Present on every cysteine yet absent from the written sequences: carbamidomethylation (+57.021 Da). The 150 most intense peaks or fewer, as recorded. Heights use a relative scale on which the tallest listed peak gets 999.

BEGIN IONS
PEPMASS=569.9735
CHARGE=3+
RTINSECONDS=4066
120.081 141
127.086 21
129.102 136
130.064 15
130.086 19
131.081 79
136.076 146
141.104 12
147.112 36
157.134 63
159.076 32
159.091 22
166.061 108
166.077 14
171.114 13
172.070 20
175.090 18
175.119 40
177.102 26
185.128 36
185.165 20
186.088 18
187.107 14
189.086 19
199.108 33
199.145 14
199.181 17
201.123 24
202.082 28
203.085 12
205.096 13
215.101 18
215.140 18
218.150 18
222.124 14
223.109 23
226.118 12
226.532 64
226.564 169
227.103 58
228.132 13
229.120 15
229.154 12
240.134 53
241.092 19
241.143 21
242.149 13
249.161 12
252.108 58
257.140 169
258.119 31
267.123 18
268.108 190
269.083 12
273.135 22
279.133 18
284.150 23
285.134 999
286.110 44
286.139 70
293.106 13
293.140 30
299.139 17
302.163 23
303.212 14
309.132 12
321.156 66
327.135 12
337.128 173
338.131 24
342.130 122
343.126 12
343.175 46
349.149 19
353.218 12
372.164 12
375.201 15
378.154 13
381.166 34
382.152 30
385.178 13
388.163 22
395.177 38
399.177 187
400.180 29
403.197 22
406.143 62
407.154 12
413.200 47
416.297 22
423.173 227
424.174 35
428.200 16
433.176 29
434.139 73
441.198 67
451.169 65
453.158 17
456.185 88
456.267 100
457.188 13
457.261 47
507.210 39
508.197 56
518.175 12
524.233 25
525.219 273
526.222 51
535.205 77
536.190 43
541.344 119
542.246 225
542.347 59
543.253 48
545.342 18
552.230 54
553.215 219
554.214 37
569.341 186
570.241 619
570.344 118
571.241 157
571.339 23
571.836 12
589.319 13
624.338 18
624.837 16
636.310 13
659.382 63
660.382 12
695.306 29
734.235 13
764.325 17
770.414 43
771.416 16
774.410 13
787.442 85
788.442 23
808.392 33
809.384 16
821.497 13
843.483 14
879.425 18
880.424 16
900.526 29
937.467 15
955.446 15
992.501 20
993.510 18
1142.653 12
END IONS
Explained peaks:
m/z 136.076: imm. Y
m/z 787.442: y6+
m/z 659.382: y5+
m/z 240.134: b2+
m/z 770.414: y6-NH3+
m/z 175.119: y1+
m/z 808.392: b6+
m/z 695.306: b5+
m/z 900.526: y7+
m/z 788.442: y6+ 13C
m/z 223.109: b2-NH3+
m/z 416.297: y3+
m/z 403.197: b3+
m/z 545.342: y4+
m/z 771.416: y6-NH3+ 13C
m/z 375.201: a3+
m/z 303.212: y2+
m/z 222.124: b2-H2O+
m/z 1142.653: y9+
m/z 660.382: y5+ 13C
Candidates, best first:
1) (pyro)-QKYYELIQNEIKR [probable]
Modifications: cyclisation to pyroglutamate on the N-terminus
Molecular formula: C78H122N20O23
Precursor mass error: -0.3 ppm
Backbone bonds with an ion: 11 of 12
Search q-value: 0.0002
Protein match: Diguanylate cyclase (GGDEF) domain-containing protein (Ferpe_0785, H9UBK9)
Protein's organism: Fervidobacterium pennivorans
Observed mass: 1706.899 Da
Order not fixed by the main ion series: Q1-K2

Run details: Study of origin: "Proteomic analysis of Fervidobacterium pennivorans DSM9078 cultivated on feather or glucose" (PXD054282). This sample is of Fervidobacterium pennivorans DSM 9078 origin. The sample: strain: DSM 9078; genome: CP003260. Protease for the digest: trypsin. Spectra were acquired on Orbitrap Exploris 480.